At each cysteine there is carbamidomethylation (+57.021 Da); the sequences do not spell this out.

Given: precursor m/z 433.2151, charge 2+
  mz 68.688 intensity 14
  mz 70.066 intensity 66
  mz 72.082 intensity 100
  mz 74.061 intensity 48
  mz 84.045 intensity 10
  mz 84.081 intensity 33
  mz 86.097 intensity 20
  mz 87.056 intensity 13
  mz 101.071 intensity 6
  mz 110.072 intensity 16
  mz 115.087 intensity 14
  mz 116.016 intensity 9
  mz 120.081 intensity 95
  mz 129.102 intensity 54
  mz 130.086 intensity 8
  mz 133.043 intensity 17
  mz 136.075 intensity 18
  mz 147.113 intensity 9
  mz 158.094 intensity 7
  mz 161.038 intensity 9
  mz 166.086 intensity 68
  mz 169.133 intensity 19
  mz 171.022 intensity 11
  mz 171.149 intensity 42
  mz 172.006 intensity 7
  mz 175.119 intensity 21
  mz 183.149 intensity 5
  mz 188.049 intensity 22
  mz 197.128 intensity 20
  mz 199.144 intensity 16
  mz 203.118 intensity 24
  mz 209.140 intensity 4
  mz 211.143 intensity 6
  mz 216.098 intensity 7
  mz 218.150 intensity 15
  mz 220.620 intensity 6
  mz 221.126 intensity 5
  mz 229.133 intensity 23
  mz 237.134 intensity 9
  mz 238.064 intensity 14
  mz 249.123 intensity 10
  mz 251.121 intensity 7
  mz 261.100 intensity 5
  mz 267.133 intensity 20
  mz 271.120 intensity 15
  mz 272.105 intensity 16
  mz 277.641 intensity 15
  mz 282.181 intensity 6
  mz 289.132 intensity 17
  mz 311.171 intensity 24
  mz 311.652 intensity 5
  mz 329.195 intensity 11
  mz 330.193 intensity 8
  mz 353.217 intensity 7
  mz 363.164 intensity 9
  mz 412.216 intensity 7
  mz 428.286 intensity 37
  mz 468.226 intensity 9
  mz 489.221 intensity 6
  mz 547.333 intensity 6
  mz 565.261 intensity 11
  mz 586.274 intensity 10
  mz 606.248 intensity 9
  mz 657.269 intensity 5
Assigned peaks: 166.086: y1 +F; 267.133: y2 +T; 289.132: b2 +CK; 249.123: y2-H2O; 363.164: y3-H2O; 271.120: b2-H2O; 272.105: b2-NH3; 468.226: b4-NH3; 133.043: a1; 311.171: PVN internal; 412.216: PVNT internal; 70.066: imm. P; 72.082: imm. V; 74.061: imm. T; 84.081: imm. K-NH3; 87.056: imm. N; 120.081: imm. F
Candidates, best first:
* CKPVNTF, moderate, 80%
Observed mass: 864.416 Da

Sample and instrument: Taxon: Homo sapiens. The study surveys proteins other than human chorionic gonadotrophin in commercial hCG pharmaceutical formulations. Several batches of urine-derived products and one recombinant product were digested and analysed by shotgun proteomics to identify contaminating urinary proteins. The protease here was trypsin. Run on Q Exactive, fragmented with HCD.